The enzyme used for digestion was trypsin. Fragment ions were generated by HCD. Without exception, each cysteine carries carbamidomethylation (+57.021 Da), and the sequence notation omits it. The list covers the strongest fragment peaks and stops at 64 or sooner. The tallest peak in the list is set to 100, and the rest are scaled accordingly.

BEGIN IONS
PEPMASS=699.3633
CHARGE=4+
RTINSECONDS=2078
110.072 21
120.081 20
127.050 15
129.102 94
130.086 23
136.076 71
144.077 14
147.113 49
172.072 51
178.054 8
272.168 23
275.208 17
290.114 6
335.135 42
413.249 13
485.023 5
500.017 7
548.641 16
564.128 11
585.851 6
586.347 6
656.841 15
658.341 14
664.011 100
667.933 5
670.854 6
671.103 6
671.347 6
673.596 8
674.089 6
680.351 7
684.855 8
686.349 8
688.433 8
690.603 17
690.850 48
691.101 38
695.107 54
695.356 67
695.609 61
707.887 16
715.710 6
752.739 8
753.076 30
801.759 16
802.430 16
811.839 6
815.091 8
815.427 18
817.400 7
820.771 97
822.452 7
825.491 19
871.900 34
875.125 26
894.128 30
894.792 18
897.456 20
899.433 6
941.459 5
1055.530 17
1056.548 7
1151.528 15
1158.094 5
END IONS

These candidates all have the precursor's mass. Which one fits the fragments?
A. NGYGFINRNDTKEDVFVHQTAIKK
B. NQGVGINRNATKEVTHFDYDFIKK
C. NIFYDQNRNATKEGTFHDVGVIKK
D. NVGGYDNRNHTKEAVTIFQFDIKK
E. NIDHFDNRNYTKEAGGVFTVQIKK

Select A (NGYGFINRNDTKEDVFVHQTAIKK). Per candidate, the matched b and y ions number 17 for A, 4 for B, 4 for C, 3 for D and 4 for E.

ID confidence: very high
Marked peaks: 110.072 is immonium H, 120.081 is immonium F, 129.102 is y1-H2O, 130.086 is y1-NH3, 136.076 is immonium Y, 144.077 is a2, 147.113 is y1, 172.072 is b2, 275.208 is y2, 335.135 is b3, 413.249 is y7 2+, 548.641 is y14 3+, 585.851 is y10 2+, 670.854 is y23 4+, 671.103 is y23 4+ isotope, 688.433 is y6, 695.107 is prec-NH3 4+, 695.356 is prec-NH3 4+ isotope, 695.609 is prec-NH3 4+ 2nd isotope, 707.887 is y12 2+, 752.739 is y19 3+, 801.759 is y20 3+, 820.771 is y21 3+, 822.452 is y14 2+, 825.491 is y7, 875.125 is y22 3+, 894.128 is y23 3+, 1151.528 is b10